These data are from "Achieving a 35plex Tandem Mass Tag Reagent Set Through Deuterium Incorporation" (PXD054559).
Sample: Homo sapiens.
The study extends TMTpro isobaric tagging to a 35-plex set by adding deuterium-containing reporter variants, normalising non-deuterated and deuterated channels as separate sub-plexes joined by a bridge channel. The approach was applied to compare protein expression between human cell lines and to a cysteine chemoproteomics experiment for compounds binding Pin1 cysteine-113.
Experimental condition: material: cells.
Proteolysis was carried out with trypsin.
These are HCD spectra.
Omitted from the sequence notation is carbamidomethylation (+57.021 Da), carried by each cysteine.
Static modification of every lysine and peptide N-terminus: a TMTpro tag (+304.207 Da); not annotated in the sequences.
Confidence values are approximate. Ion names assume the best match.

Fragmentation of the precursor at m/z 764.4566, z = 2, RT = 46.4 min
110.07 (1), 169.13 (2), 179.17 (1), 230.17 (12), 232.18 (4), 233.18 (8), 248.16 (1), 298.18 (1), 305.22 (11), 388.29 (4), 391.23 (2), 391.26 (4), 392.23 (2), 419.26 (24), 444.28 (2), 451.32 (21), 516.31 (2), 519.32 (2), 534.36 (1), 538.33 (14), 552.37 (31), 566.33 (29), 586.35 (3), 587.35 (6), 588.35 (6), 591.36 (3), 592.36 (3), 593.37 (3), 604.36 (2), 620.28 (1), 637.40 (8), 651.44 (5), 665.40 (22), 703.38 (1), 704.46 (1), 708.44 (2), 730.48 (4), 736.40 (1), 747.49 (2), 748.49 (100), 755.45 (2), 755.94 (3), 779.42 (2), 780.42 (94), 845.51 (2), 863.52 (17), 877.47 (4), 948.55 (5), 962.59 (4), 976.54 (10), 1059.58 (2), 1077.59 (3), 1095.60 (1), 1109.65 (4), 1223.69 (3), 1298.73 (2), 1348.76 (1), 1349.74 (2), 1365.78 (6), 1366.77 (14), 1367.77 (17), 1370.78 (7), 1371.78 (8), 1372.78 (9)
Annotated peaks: y1 +K (451.32) | y2 +T (552.37) | y3 +V (651.44) | y4 +P (748.49) | y5 +D (863.52) | y6 +V (962.59) | y7 +F (1109.65) | b1 +N (419.26) | b2 +F (566.33) | b3 +V (665.40) | b4 +D (780.42) | b5 +P (877.47) | b6 +V (976.54) | b7 +T (1077.59) | y2-H2O (534.36) | y4-H2O (730.48) | y5-H2O (845.51) | b7-H2O (1059.58) | a1 (391.26) | a2 (538.33) | a3 (637.40) | a6 (948.55) | precursor-H2O++ (755.45) | precursor-NH3++ (755.94) | int PVT (298.18) | tag ion (305.22)
Peptide call: NFVDPVTK
Match confidence: secure, 99%
Elemental formula: C58[13C]14H116N12[15N]4O19; Precursor error: +2.1 ppm; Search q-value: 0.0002; Protein: Desmoplakin (DSP, P15924); Position in protein: 2171-2178; Taxon: Homo sapiens; Observed mass: 1526.899 Da; Residues whose order the peaks leave open: none